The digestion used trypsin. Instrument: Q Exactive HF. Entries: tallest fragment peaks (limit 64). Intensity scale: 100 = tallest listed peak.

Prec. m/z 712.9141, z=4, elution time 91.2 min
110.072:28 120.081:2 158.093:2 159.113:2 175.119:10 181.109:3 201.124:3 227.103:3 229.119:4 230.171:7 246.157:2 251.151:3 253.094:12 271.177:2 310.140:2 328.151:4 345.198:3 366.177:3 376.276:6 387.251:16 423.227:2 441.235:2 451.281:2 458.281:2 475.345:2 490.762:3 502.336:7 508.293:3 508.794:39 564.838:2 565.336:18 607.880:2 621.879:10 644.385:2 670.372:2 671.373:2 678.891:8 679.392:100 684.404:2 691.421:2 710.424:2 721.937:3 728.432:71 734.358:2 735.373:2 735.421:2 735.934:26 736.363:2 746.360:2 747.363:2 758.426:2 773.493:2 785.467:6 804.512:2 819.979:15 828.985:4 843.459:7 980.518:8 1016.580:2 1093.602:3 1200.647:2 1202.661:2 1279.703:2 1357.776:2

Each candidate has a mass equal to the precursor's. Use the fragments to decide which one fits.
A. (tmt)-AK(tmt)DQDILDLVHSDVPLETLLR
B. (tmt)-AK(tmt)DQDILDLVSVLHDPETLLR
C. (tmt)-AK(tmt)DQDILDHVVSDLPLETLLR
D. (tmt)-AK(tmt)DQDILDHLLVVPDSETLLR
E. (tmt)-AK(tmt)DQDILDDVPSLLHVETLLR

(tmt)-AK(tmt)DQDILDLVSVLHDPETLLR, option B.

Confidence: confident
Marked peaks: 110.072 -> imm(H), 158.093 -> y1-NH3, 175.119 -> y1, 201.124 -> internal DI-CO, 227.103 -> internal PE, 229.119 -> internal DI, 230.171 -> whole tag, 251.151 -> internal LH, 253.094 -> internal HD, 271.177 -> y2-NH3, 310.140 -> internal PET-H2O, 328.151 -> internal PET, 366.177 -> internal LHD, 387.251 -> b3^2+, 441.235 -> internal PETL, 451.281 -> b4^2+, 490.762 -> y8^2+, 502.336 -> y4, 508.794 -> b5^2+, 565.336 -> b6^2+, 621.879 -> b7^2+, 679.392 -> b8^2+, 710.424 -> y6-H2O, 728.432 -> y6, 735.934 -> b9^2+, 773.493 -> b3, 785.467 -> b10^2+, 819.979 -> b11-H2O^2+, 828.985 -> b11^2+, 843.459 -> y7, 980.518 -> y8, 1016.580 -> b5, 1093.602 -> y9, 1279.703 -> y11, 1357.776 -> b8